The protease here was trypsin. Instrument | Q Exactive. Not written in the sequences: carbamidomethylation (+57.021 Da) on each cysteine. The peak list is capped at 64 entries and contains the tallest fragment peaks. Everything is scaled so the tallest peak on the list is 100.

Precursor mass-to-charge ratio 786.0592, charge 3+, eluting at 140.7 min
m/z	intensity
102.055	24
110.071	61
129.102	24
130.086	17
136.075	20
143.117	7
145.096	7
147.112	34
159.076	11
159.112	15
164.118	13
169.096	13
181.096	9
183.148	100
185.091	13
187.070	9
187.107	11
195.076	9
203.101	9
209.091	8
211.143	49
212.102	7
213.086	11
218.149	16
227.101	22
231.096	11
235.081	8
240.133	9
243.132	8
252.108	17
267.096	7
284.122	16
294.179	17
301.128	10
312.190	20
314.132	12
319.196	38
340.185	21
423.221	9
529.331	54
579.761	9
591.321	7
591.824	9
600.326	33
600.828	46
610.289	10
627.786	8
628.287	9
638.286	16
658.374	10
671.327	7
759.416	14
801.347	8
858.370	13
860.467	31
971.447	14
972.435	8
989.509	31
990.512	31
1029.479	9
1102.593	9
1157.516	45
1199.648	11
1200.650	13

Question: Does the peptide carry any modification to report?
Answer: No modifications to list.

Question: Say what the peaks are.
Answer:
y1 +K	147.112
y2 +A	218.149
y3 +T	319.196
y5 +PI	529.331
y6 +E	658.374
y7 +T	759.416
y8 +T	860.467
y9 +E	989.509
y10 +L	1102.593
y11 +P	1199.648
y11++	600.326
b2 +VS	187.107
b6	638.286
b7 +Y	801.347
b8 +G	858.370
b9 +I	971.447
b11 +GE	1157.516
b12++ +P	627.786
y1-H2O	129.102
y1-NH3	130.086
y11-H2O++	591.321
b2-H2O	169.096
b3-H2O	240.133
a2	159.112
a6	610.289
int(SA)	159.076
int(PL-CO)	183.148
int(TT-H2O)	185.091
int(GE)	187.070
int(TT)	203.101
int(EP-H2O)	209.091
int(PL)	211.143
int(ET-H2O)	213.086
int(EP)	227.101
int(ET)	231.096
int(LE)	243.132
int(NH)	252.108
int(GEP)	284.122
int(PIT-H2O)	294.179
int(HY)	301.128
int(PIT)	312.190
int(EPL)	340.185
imm. E	102.055
imm. H	110.071
imm. Y	136.075
y11-H2O++ iso1	591.824
y11++ iso1	600.828
b12++ iso1	628.287
y9 iso1	990.512
y11 iso1	1200.650

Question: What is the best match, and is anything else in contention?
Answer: VSAENHYGIGEPLETTEPITAK (prob. 99%)

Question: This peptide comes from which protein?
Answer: non-specific serine/threonine protein kinase (bma-unc-22, A0A0K0JSP5), residues 4611 to 4632.

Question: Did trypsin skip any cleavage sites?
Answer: None.